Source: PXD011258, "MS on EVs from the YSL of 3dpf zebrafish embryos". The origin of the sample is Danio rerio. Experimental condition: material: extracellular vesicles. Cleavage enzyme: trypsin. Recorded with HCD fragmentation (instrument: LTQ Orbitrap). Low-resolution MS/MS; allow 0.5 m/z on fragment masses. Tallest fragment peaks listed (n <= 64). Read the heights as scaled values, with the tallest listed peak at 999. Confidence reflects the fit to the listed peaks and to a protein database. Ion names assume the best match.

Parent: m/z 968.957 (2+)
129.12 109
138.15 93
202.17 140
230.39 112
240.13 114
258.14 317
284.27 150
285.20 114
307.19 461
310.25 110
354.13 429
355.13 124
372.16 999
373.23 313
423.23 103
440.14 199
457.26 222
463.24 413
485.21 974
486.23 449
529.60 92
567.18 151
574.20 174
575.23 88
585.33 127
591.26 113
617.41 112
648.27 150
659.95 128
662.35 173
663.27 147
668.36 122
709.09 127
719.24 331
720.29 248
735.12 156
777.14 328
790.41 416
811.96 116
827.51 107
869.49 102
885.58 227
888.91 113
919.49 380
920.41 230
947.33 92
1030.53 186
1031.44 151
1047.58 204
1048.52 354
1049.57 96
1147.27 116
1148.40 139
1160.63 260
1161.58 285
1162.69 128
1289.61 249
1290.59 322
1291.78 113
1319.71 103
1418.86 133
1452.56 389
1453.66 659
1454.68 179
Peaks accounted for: 307.19 y2 +C[+57.0215]K | 463.24 y4 +GV | 591.26 y5 +Q | 662.35 y6 +A | 719.24 y7 +G | 790.41 y8 +A | 919.49 y9 +E | 1047.58 y10 +Q | 1160.63 y11 +L | 1289.61 y12 +E | 1452.56 y13 +Y | 258.14 b2 +[+27.9949]-TQ | 372.16 b3 +N | 485.21 b4 +I | 648.27 b5 +Y | 129.12 y1-H2O | 240.13 b2-H2O | 354.13 b3-H2O | 457.26 a4 | 373.23 b3 isotope | 920.41 y9 isotope
Assignment: [+27.9949]-TQNIYELQEAGAQGVC[+57.0215]K
Confidence in the match: 50%
Other possibilities: T[+27.9949]QNIYELQEAGAQGVC[+57.0215]K 40%
Protein match: Vitellogenin 2 (vtg2, Q1MTC4)
Position in protein: 147-163
Species: Danio rerio
Observed mass: 1935.899 Da